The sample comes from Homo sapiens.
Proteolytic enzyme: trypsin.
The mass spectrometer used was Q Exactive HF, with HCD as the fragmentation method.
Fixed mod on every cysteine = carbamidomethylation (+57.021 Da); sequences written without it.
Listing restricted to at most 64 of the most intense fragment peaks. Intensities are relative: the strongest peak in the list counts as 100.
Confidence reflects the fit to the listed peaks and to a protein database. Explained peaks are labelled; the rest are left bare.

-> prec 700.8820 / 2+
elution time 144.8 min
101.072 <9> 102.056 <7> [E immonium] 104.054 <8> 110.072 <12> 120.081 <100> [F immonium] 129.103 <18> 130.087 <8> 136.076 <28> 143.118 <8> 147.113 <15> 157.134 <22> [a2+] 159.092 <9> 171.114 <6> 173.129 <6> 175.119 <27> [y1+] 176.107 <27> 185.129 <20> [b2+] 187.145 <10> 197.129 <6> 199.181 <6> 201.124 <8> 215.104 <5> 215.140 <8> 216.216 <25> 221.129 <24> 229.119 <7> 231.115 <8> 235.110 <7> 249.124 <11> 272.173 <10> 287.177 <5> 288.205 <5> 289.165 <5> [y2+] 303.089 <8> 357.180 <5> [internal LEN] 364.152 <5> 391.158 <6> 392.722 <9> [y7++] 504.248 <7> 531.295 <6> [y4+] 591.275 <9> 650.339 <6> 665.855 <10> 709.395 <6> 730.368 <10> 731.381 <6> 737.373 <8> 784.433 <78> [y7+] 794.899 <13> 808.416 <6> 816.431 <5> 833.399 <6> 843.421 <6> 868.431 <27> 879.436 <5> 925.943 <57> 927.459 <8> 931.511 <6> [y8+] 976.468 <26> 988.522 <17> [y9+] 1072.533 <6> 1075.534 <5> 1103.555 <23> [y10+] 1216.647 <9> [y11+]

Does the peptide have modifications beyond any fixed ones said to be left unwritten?
No, none to report.

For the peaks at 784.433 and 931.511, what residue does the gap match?
The gap amounts to 147.078; the matching residue is phenylalanine (F) at residue mass 147.068.

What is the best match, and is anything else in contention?
ALIDGFPGVLENR, high